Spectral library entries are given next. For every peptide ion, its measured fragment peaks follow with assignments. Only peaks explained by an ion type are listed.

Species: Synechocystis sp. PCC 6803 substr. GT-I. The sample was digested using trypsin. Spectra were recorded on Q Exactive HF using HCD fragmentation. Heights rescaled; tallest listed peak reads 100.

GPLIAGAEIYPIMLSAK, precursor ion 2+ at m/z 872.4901
127.087 20 a2
129.102 4 y1-H2O
136.076 5 immonium Y
147.113 7 y1
155.081 47 b2
183.149 11 int PL-CO
201.123 4 y2-NH3
211.144 13 int PL
240.171 20 a3
242.150 4 int IAG
250.155 5 b3-H2O
268.166 100 b3
305.181 12 y3
324.228 4 int PLI
329.146 4 int AGAE
342.184 5 int PIM
353.255 43 a4
371.192 4 int GAEI
381.250 15 b4
418.266 11 y4
424.292 20 a5
452.286 14 b5
455.268 6 int PIML
481.314 6 a6
509.307 5 b6
549.306 16 y5
681.394 4 a8
709.390 7 b8
759.443 64 y7
922.507 45 y8
1035.590 22 y9
1164.633 25 y10
1235.671 14 y11
1292.693 67 y12
1363.729 74 y13
1476.812 10 y14
Reliability: 99%

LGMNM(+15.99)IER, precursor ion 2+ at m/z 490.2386
86.097 100 immonium L/I
104.053 39 immonium M
143.118 7 a2
161.074 5 int GM-CO
171.113 14 b2
175.119 17 y1
189.070 2 int GM
246.091 3 int MN
339.666 5 y5^2
396.674 3 y6-NH3^2
401.696 2 y7-CH4SO^2
405.186 4 y6^2
417.246 15 y3
433.698 3 y7^2
458.240 3 parent-CH4SO^2
500.282 6 y4-CH4SO
546.207 1 b5-NH3
564.282 9 y4
614.325 16 y5-CH4SO
661.297 1 y5-NH3
678.324 24 y5
745.367 6 y6-CH4SO
802.388 18 y7-CH4SO
809.365 10 y6
866.386 19 y7
Reliability: 99%